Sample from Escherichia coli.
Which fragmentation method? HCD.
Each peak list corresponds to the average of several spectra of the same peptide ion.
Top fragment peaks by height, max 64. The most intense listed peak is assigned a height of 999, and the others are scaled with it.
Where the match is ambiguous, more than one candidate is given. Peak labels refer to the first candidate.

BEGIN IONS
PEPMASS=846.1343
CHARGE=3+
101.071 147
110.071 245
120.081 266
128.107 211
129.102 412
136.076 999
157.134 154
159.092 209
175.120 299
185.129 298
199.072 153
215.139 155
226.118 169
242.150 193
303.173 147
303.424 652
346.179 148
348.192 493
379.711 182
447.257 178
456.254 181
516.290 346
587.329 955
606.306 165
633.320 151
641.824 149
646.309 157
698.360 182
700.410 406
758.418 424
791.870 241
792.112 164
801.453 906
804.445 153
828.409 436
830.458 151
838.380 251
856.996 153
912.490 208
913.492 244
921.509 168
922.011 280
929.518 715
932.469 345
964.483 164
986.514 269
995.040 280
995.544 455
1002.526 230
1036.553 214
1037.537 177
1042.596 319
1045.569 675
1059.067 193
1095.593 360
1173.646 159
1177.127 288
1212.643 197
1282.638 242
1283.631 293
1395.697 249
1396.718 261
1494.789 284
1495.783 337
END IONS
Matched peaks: 136.076 is Imm-Y | 587.329 is y6 | 801.453 is y8 | 929.518 is y9 | 1045.569 is y20++ | 348.192 is b3 | 995.544 is y19++ 13C | 700.410 is y7 | 516.290 is y5 | 1495.783 is b14 13C | 1042.596 is y10 | 175.120 is y1 | 185.129 is b2 | 1283.631 is b12 13C | 1494.789 is b14 | 922.011 is y18++ 13C | 995.040 is y19++ | 986.514 is y19-NH3++ | 120.081 is Imm-F | 1282.638 is b12 | 1002.526 is b19-NH3++ | 1036.553 is y20-H2O++ | 912.490 is y9-NH3 | 1059.067 is b20-H2O++ | 242.150 is internal IQ | 698.360 is b13++ | 456.254 is y9-H2O++ | 447.257 is b4 | 921.509 is y18++ | 606.306 is b11++ | 215.139 is internal TL | 157.134 is a2 | 804.445 is b15++ | 856.996 is y17++ | 633.320 is b12-NH3++ | 641.824 is b12++ | 101.071 is Imm-Q
What it could be:
* LAYVTFESGRSALVIQTLANGAVR [99%]
Modifications: none
Theoretical neutral mass: 2535.3809 Da
Intensity explained: 64%
Protein match: Tol-Pal system protein TolB (tolB, P0A855)
Position in protein: 214-237